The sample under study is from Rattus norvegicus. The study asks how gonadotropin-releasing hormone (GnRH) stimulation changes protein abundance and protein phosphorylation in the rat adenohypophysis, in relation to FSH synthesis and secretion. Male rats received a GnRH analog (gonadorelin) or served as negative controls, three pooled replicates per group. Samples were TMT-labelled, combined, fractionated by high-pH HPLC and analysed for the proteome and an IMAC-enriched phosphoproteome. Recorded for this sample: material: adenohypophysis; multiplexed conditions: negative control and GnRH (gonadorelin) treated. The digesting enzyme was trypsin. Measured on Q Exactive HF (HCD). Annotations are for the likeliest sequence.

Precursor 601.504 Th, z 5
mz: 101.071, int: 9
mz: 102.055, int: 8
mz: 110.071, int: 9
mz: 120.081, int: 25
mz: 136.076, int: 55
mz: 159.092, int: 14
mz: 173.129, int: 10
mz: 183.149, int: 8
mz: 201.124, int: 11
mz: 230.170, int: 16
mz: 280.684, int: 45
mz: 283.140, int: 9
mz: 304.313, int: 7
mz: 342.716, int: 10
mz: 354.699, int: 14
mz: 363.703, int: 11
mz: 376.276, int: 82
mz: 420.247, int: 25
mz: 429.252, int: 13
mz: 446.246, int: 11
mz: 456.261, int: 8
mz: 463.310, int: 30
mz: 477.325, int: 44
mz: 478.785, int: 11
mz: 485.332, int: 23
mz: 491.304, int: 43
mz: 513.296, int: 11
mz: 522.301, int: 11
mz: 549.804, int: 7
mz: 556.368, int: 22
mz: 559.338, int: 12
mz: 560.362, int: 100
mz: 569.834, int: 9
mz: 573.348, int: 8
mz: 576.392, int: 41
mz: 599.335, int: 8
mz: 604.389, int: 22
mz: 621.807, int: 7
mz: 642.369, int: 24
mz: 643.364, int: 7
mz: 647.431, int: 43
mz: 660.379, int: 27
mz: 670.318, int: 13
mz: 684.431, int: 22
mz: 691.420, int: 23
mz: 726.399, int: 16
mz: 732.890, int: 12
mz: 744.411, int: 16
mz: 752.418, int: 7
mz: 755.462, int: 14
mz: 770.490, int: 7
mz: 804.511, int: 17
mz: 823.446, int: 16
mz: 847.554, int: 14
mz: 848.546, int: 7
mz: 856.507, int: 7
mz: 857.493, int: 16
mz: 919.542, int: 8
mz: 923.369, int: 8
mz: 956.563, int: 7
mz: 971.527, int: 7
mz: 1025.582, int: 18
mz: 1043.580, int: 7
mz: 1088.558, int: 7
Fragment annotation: imm. Q 101.071; imm. E 102.055; imm. W 159.092; cleaved tag 230.170; y3++ 280.684; y1 376.276; y2 463.310; b3 485.332; b4 556.368; y3 560.362; b5 684.431; b6 755.462; y5 770.490; b7 856.507; b8 971.527
Peptide: (+229.16)-AALAQATDC(+57.02)EVEQWNSDDPIPSK(+229.16)
ID confidence: very likely
PTMs: a TMT 6/10/11-plex tag on the N-terminus, carbamidomethylation on C9 and a TMT 6/10/11-plex tag on K23
Formula: C123[13C]8H205N31[15N]2O45S
Bonds covered: 10 of 22
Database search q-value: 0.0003
From protein: RCG54768, isoform CRA_b (rCG_54768, A6IJ79)
Location: 28-50
Species: Rattus norvegicus
Precursor neutral mass: 3002.484 Da